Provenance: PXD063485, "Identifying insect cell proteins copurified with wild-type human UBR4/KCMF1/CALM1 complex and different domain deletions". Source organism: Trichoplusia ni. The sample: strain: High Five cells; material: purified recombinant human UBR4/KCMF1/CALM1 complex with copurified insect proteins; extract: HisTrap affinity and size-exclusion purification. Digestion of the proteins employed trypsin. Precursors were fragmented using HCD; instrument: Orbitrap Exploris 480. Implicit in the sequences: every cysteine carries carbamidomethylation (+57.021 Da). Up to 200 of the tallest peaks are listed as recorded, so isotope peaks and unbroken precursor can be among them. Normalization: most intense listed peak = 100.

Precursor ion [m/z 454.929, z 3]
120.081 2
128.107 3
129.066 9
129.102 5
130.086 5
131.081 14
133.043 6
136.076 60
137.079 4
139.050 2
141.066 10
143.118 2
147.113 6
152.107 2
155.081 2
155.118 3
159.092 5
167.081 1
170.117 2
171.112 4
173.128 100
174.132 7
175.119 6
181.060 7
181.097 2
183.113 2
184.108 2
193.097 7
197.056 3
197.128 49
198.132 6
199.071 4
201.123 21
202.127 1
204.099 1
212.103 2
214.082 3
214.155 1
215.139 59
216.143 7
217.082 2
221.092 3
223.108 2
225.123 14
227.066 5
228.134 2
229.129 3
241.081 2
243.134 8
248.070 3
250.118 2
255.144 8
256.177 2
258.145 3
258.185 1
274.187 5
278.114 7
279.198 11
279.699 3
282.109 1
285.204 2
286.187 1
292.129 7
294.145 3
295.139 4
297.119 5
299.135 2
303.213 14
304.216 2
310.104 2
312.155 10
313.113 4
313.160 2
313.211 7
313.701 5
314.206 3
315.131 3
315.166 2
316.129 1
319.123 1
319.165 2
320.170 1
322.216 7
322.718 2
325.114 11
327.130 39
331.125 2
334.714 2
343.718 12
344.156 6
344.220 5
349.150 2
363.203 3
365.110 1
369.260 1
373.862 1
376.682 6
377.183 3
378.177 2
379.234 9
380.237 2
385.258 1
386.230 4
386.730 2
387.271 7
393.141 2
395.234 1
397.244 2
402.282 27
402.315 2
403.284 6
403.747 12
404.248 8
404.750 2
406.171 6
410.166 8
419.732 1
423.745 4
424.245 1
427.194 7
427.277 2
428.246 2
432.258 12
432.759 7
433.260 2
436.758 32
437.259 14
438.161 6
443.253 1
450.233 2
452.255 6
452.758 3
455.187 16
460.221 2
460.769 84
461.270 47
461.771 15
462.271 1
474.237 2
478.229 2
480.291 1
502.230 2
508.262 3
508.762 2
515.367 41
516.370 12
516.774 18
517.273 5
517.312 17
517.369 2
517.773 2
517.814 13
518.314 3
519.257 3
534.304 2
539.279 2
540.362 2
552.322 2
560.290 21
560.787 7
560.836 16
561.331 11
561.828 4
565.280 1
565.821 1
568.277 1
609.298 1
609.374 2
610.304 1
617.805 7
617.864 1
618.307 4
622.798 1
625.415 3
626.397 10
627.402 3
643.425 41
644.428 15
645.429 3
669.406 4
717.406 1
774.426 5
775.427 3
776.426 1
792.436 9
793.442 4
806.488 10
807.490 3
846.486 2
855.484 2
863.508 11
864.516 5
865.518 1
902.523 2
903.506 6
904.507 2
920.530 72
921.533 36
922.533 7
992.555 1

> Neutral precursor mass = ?
Multiplying (m/z − 1.00728) by 3 gives a neutral mass of 1361.765 Da.

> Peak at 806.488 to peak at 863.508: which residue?
The spacing comes out at 57.020. That corresponds to glycine (G), residue mass 57.021.

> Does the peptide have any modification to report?
None.

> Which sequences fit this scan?
ELSLGGYQIVRK (prob. 99%)

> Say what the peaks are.
internal LS-CO = 173.128, y8++ = 460.769, y8 = 920.530, imm Y = 136.076, a2 = 215.139, y8++ isotope = 461.270, y4 = 515.367, y5 = 643.425, y8 isotope = 921.533, y3 = 402.282, internal LS = 201.123, y9++ = 517.312, y5 isotope = 644.428, y8++ 2nd isotope = 461.771, b2-H2O = 225.123, y2 = 303.213, y9++ isotope = 517.814, y7++ = 432.258, y4 isotope = 516.370, y6++ = 403.747, y7 = 863.508, y5-NH3 = 626.397, b3-H2O = 312.155, y6 = 806.488, y6++ isotope = 404.248, b2 = 243.134, y8 2nd isotope = 922.533, internal YQ = 292.129, y5++ = 322.216, internal LS-CO isotope = 174.132, internal GY-CO = 193.097, internal GGY = 278.114, a2 isotope = 216.143, y7++ isotope = 432.759, y8-NH3++ = 452.255, y1 = 147.113, internal GGYQ = 406.171, y3 isotope = 403.284, y8-NH3 = 903.506, y5-NH3++ = 313.701, y1-H2O = 129.102, y7 isotope = 864.516, y1-NH3 = 130.086, imm Y isotope = 137.079, internal LG = 171.112, y7-NH3++ = 423.745, y6 isotope = 807.490, internal SLG = 258.145, internal LSL = 314.206, y9++ 2nd isotope = 518.314, y5-NH3 isotope = 627.402, internal GY = 221.092, y5 2nd isotope = 645.429, y8-NH3++ isotope = 452.758, y8-NH3 isotope = 904.507, internal LGG = 228.134, internal SLGG = 315.166, b3-H2O isotope = 313.160, y5++ isotope = 322.718, internal LG-CO = 143.118, internal VR = 256.177, y6++ 2nd isotope = 404.750, y7++ 2nd isotope = 433.260, internal GYQ = 349.150, y7-NH3 = 846.486, b6-H2O = 539.279, y2 isotope = 304.216, internal LS-H2O = 183.113, y2-H2O = 285.204, y7 2nd isotope = 865.518, y2-NH3 = 286.187, y6-NH3++ = 395.234, internal IVR = 369.260, y4++ = 258.185, y8++ 3rd isotope = 462.271, b4 = 443.253, y7-NH3++ isotope = 424.245, internal LS isotope = 202.127, y3-NH3 = 385.258

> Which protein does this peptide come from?
Lamin-C-like (LOC113501742, A0A7E5WDM1), residues 496 to 507.

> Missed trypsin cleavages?
Yes, 1; the enzyme did not cut after R11.

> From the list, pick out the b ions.
b2 and b4.

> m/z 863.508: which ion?
The peak at m/z 863.508 comes from y7, that is, the last 7 residues (GYQIVRK), charge 1+.